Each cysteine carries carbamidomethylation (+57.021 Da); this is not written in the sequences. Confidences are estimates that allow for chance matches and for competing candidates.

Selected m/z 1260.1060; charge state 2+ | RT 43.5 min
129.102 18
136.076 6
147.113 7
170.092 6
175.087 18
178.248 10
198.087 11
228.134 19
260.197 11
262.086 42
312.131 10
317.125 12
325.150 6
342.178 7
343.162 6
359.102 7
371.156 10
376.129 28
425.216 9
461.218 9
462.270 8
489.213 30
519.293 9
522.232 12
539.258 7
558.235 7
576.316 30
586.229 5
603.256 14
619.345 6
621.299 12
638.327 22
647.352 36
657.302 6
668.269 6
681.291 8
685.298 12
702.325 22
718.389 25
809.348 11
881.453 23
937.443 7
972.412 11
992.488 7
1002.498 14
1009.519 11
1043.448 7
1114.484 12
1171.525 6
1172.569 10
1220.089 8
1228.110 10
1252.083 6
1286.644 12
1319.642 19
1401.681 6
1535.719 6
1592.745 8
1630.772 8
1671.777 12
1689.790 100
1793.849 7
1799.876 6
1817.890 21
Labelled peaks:
y(1) +K	147.113
y(2) +L	260.197
y(3) +W(+15.99)	462.270
y(4) +G	519.293
y(5) +G	576.316
y(6) +A	647.352
y(7) +A	718.389
y(8) +Y	881.453
y(9) +Q	1009.519
y(10) +Y	1172.569
y(11) +F	1319.642
y(13) +TD	1535.719
y(14) +G	1592.745
y(15) +P	1689.790
y(16) +K	1817.890
b(2) +NM(+15.99)	262.086
b(3) +N	376.129
b(4) +L	489.213
b(5) +N	603.256
b(6) +V	702.325
y(1)-H2O	129.102
y(9)-NH3	992.488
y(15)-H2O	1671.777
y(16)-H2O	1799.876
b(2)-CH4SO	198.087
b(3)-CH4SO	312.131
b(3)-NH3	359.102
b(4)-CH4SO	425.216
b(5)-CH4SO	539.258
b(5)-NH3	586.229
b(6)-CH4SO	638.327
b(6)-NH3	685.298
a(4)	461.218
parent-CH4SO++	1228.110
int. NL	228.134
int. GGW(+15.99)	317.125
int. NLN	342.178
int. PGTD	371.156
int. PGTDFY	681.291
immonium Y	136.076
Rank 1: NM(+15.99)NLNVKPGTDFYQYAAGGW(+15.99)LK [90%]
Molecular formula: C114H167N29O34S
Monoisotopic mass: 2518.1951 Da
Residues the ladder does not order: N1-M2, T10-D11

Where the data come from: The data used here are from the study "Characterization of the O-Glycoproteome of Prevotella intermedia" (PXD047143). The specimen is from Prevotella intermedia ATCC 25611 = DSM 20706. The sample: strain: ATCC 25611. Digestion: trypsin. Tandem mass spectra were obtained on Orbitrap Fusion Lumos.